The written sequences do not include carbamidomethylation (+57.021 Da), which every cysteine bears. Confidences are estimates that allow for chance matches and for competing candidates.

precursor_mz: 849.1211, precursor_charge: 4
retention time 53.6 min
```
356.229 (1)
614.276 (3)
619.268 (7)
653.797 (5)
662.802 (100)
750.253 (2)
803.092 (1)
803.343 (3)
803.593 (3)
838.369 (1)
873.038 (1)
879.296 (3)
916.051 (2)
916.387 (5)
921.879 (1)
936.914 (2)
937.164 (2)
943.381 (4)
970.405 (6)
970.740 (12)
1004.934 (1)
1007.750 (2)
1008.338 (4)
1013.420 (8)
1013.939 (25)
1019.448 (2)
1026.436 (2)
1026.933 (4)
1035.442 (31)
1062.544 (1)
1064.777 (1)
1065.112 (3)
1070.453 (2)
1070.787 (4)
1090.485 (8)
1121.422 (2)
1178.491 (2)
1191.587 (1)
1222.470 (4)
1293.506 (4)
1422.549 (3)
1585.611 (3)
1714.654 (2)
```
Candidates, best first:
  LAK(+43.01)EYEATLEECCAKDDPHACYSTVFDK - less likely, 30%
Measured neutral mass: 3392.455 Da
Ions assigned: 356.229 -> b3, 614.276 -> y10^2, 653.797 -> y11-18^2, 662.802 -> y11^2, 803.092 -> y26^4, 803.343 -> y26^4 isotope, 803.593 -> y26^4 2nd isotope, 873.038 -> y22^3, 916.051 -> y23^3, 916.387 -> y23^3 isotope, 970.405 -> y24^3, 970.740 -> y24^3 isotope, 1013.420 -> y25^3, 1019.448 -> y8, 1026.436 -> b17-18^2, 1026.933 -> b17-17^2, 1035.442 -> b17^2, 1062.544 -> b9, 1070.453 -> y26^3, 1070.787 -> y26^3 isotope, 1090.485 -> y9, 1191.587 -> b10

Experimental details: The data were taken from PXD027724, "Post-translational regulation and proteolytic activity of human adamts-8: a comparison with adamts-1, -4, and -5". In terms of species, the sample is from Homo sapiens. The sample: material: recombinant osteopontin in vitro digest; treatment: ADAMTS8 digestion. Proteins were subjected to digestion with trypsin. How were the spectra acquired? On Orbitrap Fusion Lumos, using CID.